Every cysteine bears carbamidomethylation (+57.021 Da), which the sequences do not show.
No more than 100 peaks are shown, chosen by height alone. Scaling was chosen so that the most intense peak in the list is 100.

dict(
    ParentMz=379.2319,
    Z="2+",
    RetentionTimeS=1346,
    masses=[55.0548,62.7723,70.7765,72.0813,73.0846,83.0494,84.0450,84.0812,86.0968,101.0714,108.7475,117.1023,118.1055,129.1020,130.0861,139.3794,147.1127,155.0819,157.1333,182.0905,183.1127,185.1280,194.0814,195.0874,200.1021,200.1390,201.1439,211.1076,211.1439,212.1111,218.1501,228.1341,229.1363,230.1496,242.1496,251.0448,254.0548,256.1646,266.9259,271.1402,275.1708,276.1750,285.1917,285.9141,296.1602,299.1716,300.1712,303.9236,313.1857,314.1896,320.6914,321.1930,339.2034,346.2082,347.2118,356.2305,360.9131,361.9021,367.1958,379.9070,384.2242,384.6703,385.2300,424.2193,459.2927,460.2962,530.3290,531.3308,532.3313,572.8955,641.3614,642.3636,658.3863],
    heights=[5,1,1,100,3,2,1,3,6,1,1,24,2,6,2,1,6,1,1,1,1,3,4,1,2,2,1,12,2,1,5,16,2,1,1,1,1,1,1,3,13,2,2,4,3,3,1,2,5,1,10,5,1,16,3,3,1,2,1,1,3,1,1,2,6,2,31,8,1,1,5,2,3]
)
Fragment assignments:
  147.1127 y1 +K
  218.1501 y2 +A
  275.1708 y3 +G
  346.2082 y4 +A
  459.2927 y5 +L
  230.1496 y5^2
  530.3290 y6 +A
  658.3863 y7 +Q
  228.1341 b2 +VQ
  299.1716 b3 +A
  129.1020 y1-18
  130.0861 y1-17
  641.3614 y7-17
  211.1076 b2-17
  200.1390 a2
  157.1333 int(AL-28)
  185.1280 int(AL)
  200.1021 int(QA)
  242.1496 int(LAG)
  256.1646 int(ALA)
  313.1857 int(QAL)
  384.2242 int(QALA)
  72.0813 immonium V
  84.0450 immonium Q-17
  84.0812 immonium K-17
  86.0968 immonium L/I
  101.0714 immonium Q
  73.0846 immonium V+i
  201.1439 a2+i
  212.1111 b2-17+i
  229.1363 b2+i
  276.1750 y3+i
  314.1896 int(QAL)+i
  347.2118 y4+i
  385.2300 int(QALA)+i
  460.2962 y5+i
  531.3308 y6+i
  532.3313 y6+2i
  642.3636 y7-17+i
Best hit: VQALAGAK (99%)
Chemical formula: C33H60N10O10
Theoretical neutral mass: 756.4494 Da
Precursor mass error: -0.2 ppm
Protein's organism: Bacillus atrophaeus

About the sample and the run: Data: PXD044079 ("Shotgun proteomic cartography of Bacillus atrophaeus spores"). Origin (species): Bacillus atrophaeus ATCC 9372. Sample conditions: strain: ATCC 9372; material: spores; extract: SDS-PAGE single band, trypsin digest. The proteins had been digested by trypsin. The instrument in this experiment was Q Exactive HF.